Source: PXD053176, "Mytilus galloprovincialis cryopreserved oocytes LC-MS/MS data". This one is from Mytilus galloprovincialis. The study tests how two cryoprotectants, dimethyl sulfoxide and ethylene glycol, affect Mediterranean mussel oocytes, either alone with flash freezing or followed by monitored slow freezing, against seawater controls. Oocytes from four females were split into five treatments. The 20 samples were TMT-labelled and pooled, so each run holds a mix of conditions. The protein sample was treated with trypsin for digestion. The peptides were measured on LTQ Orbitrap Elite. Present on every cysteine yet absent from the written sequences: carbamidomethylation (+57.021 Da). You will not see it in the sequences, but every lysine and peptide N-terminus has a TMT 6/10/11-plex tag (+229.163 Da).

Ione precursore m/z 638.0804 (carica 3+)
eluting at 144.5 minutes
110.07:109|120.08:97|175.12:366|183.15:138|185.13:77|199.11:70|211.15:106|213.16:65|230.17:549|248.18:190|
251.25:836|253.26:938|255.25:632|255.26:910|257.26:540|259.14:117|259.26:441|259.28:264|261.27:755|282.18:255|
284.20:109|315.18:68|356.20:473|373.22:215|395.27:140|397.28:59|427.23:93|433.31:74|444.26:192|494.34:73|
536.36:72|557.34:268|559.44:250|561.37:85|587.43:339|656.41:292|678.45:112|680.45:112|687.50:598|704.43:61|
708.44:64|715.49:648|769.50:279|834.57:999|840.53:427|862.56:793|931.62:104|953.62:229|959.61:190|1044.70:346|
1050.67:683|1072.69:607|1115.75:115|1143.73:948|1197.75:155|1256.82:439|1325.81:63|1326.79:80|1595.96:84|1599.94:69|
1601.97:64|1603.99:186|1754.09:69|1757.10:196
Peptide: KQFPLALVLAPTR
Assignment confidence: secure, 99%
Modifications: only the fixed ones
Molecular formula: C85[13C]8H156N20[15N]2O20
Error: +6.2 ppm
Backbone bonds with an ion: 11 of 12
Taxon: Mytilus galloprovincialis
Observed mass: 1911.219 Da
Order not fixed by the main ion series: P11-T12
Matched peaks: y1 = 175.12, y3 = 373.22, y4 = 444.26, y5 = 557.34, y6 = 656.41, y7 = 769.50, y8 = 840.53, y9 = 953.62, y10 = 1050.67, y11 = 1197.75, y12 = 1325.81, b1 = 587.43, b2 = 715.49, b3 = 862.56, b4 = 959.61, b5 = 1072.69, b6 = 1143.73, b7 = 1256.82, b8++ = 678.45, y2-NH3 = 259.14, y3-NH3 = 356.20, y4-NH3 = 427.23, a1 = 559.44, a2 = 687.50, a3 = 834.57, a4 = 931.62, a5 = 1044.70, internal PL-CO = 183.15, internal LA = 185.13, internal PT = 199.11, internal PL = 211.15, internal LV = 213.16, internal PLA = 282.18, internal ALV = 284.20, internal PLAL = 395.27, internal LALV = 397.28, internal PLALV = 494.34, immonium F = 120.08, cleaved tag = 230.17